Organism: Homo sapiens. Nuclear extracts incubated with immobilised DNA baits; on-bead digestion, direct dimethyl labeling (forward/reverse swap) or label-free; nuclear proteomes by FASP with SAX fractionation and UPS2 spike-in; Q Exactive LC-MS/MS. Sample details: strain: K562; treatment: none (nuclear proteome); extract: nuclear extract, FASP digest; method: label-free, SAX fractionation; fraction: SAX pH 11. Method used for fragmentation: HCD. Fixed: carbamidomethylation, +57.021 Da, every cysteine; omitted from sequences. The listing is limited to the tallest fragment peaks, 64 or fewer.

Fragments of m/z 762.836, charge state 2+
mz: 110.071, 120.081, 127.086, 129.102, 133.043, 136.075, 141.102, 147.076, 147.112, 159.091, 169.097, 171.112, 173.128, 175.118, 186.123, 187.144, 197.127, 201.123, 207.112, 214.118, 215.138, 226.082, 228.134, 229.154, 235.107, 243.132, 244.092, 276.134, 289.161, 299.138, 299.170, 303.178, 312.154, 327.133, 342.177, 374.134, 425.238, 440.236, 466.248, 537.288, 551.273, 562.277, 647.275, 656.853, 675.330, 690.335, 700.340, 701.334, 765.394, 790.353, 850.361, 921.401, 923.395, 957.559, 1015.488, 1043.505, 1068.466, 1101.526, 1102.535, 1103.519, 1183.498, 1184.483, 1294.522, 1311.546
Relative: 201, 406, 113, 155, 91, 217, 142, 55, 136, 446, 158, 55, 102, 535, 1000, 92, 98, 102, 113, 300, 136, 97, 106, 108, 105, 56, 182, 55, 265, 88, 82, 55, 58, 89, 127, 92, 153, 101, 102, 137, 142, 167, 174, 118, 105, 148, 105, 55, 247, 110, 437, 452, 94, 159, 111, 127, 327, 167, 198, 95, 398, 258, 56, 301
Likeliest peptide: NVQDFACQCLNR
Estimated probability: 99%
PTMs: only the fixed ones
Backbone bonds with an ion: 9 of 11
From protein: UBX domain-containing protein 7 (UBXN7, O94888)
Protein positions: 174-185
Species: Homo sapiens
Precursor neutral mass: 1523.657 Da
Residues whose order the peaks leave open: N1-V2, C9-L10
Peak identities: 120.081 is imm(F), 133.043 is imm(C(cam)), 175.118 is y(1), 186.123 is a(2), 214.118 is b(2), 228.134 is int(VQ), 244.092 is int(QD), 289.161 is y(2), 342.177 is b(3), 562.277 is y(4), 647.275 is y(10)-H2O^2, 690.335 is y(5), 850.361 is y(6), 921.401 is y(7), 1068.466 is y(8), 1183.498 is y(9), 1294.522 is y(10)-NH3, 1311.546 is y(10)